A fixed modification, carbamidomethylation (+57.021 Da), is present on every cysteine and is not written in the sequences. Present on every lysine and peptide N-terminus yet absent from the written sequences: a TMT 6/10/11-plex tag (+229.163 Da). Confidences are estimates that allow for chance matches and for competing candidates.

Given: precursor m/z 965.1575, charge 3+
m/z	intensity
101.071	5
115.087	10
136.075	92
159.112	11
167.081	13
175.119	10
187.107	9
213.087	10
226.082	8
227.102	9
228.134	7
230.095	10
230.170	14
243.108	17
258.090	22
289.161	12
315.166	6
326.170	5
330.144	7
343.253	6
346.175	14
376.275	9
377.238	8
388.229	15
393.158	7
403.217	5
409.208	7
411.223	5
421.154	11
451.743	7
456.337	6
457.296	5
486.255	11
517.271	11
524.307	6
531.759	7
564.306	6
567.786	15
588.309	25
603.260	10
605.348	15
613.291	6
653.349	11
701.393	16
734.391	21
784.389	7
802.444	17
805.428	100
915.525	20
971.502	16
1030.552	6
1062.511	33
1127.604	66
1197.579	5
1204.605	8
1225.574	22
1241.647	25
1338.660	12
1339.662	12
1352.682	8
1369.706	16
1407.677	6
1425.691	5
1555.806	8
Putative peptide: LFDEAPCYISVQNPDLTIAEVNR
Reliability: very strong, 99%
Chemical formula: C125[13C]4H202N31[15N]O41S
Calculated monoisotopic mass: 2892.4530 Da
Explained intensity: 77%
Cleavages seen: 20 of 22
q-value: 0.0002
Neutral mass: 2892.451 Da
Matched peaks:
101.071	5	immonium Q
115.087	10	unknown
136.075	92	immonium Y
159.112	11	internal-SV-CO
167.081	13	unknown
175.119	10	y_1+
187.107	9	internal-SV
213.087	10	internal-PD
226.082	8	unknown
227.102	9	unknown
228.134	7	internal-VQ
230.095	10	internal-PC-CO
230.170	14	cleaved tag
243.108	17	internal-QN
258.090	22	internal-PC
289.161	12	y_2+
315.166	6	internal-SVQ
326.170	5	internal-PDL
330.144	7	unknown
343.253	6	b_1+
346.175	14	unknown
376.275	9	unknown
377.238	8	unknown
388.229	15	y_3+
393.158	7	unknown
403.217	5	unknown
409.208	7	unknown
411.223	5	unknown
421.154	11	internal-PCY
451.743	7	unknown
456.337	6	unknown
457.296	5	unknown
486.255	11	unknown
517.271	11	y_4+
524.307	6	unknown
531.759	7	unknown
564.306	6	y_10++
567.786	15	unknown
588.309	25	y_5+
603.260	10	unknown
605.348	15	b_3+
613.291	6	unknown
653.349	11	unknown
701.393	16	y_6+
734.391	21	b_4+
784.389	7	unknown
802.444	17	y_7+
805.428	100	b_5+
915.525	20	y_8+
971.502	16	unknown
1030.552	6	y_9+
1062.511	33	b_7+
1127.604	66	y_10+
1197.579	5	a_8+
1204.605	8	unknown
1225.574	22	b_8+
1241.647	25	y_11+
1338.660	12	b_9+
1339.662	12	b_9+ M+1
1352.682	8	y_12-NH3+
1369.706	16	y_12+
1407.677	6	b_10-H2O+
1425.691	5	b_10+
1555.806	8	y_14+

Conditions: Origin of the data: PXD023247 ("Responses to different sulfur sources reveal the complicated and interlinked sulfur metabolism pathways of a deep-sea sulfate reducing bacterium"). Sample species: Oceanidesulfovibrio marinus. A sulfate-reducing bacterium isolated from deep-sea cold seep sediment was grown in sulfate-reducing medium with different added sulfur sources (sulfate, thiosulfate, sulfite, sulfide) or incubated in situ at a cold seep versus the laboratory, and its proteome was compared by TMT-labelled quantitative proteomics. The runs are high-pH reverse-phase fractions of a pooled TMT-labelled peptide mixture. Sample details: run type: fraction series; strain: CS1; material: cells. The proteins were cleaved with trypsin. Tandem mass spectra were obtained on Q Exactive Plus by means of HCD fragmentation.